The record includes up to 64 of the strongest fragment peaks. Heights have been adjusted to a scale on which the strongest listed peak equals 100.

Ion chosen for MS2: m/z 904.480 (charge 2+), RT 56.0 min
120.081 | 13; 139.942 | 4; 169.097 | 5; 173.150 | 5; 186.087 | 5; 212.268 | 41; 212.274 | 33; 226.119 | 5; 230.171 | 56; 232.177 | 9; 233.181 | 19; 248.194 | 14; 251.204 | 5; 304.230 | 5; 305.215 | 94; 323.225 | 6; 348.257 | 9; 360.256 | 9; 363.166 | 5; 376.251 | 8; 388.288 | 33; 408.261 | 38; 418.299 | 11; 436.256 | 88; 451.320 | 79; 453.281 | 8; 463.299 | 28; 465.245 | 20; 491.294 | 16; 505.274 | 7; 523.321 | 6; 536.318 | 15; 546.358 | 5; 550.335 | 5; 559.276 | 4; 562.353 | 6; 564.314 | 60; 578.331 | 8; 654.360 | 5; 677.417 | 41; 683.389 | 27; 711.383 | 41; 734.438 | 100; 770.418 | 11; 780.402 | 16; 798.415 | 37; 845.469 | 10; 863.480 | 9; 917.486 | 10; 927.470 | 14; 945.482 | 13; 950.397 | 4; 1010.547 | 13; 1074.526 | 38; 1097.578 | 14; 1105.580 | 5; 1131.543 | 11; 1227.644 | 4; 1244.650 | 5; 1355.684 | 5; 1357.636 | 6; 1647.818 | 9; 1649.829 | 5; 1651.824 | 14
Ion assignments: imm(F) at 120.08, cleaved tag at 305.22, int QFS at 363.17, a1+ at 408.26, b1+ at 436.26, y1+ at 451.32, a2+ at 536.32, y2-H2O+ at 562.35, b2+ at 564.31, y3+ at 677.42, a3+ at 683.39, b3+ at 711.38, y4+ at 734.44, a4+ at 770.42, b4-H2O+ at 780.40, b4+ at 798.42, y5-H2O+ at 845.47, y5+ at 863.48, a5+ at 917.49, b5-H2O+ at 927.47, b5+ at 945.48, y6+ at 1010.55, b6+ at 1074.53, y7+ at 1097.58, b7+ at 1131.54, y8+ at 1244.65, y9-NH3+ at 1355.68, b9+ at 1357.64
Candidates, best first:
- (tmtpro)-MQFSFEGPEK(tmtpro) - almost certain, 99%
Molecular formula: C70[13C]14H128N14[15N]4O23S | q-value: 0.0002 | Source protein: IQ motif and SEC7 domain-containing protein 1 (Iqsec1, A0A0G2JUG7) | Organism: Rattus norvegicus | Residues whose order the peaks leave open: P8-E9

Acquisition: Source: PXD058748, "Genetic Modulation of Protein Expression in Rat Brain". The specimen is from Rattus norvegicus. Sample details: material: whole brain. The enzyme used for digestion was trypsin. Instrument and fragmentation method: Orbitrap Fusion, HCD.